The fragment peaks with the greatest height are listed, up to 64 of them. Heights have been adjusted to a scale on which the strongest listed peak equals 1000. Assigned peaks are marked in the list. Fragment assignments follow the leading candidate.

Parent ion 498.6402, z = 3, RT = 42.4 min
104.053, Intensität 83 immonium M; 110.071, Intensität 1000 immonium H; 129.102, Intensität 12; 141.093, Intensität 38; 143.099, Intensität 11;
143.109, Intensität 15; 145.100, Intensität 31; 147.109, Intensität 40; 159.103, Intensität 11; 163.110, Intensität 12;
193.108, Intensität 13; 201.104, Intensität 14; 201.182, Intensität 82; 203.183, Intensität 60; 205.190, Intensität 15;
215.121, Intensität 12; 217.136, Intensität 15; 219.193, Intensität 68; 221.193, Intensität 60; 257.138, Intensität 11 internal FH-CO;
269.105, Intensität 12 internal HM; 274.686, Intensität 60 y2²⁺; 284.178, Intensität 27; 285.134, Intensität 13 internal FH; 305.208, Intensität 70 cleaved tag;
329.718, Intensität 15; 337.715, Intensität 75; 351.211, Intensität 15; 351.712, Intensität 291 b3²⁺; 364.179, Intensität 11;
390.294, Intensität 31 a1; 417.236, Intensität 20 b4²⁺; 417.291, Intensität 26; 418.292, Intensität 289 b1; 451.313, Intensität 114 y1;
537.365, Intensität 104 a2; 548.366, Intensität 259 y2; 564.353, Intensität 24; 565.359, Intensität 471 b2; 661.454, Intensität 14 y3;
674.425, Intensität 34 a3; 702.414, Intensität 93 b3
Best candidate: [iTRAQ8plex]-LFHMLPK[iTRAQ8plex]
ID confidence: strong, 95%
Other possibilities: none
Modifications: an iTRAQ 8-plex tag on the N-terminus and an iTRAQ 8-plex tag on K7 | Precursor mass error: -4.1 ppm | Backbone bonds with an ion: 6 of 6 | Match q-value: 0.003 | Order not fixed by the main ion series: none

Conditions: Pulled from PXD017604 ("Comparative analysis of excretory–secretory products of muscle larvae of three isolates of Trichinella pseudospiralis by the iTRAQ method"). The sample under study is from Trichinella pseudospiralis. Sample details: material: excretory-secretory products of muscle larvae; time: muscle larva stage; isolates mixed: USA, Australia, Russia (2 channels each). Digestion: trypsin. Spectrometer: Q Exactive.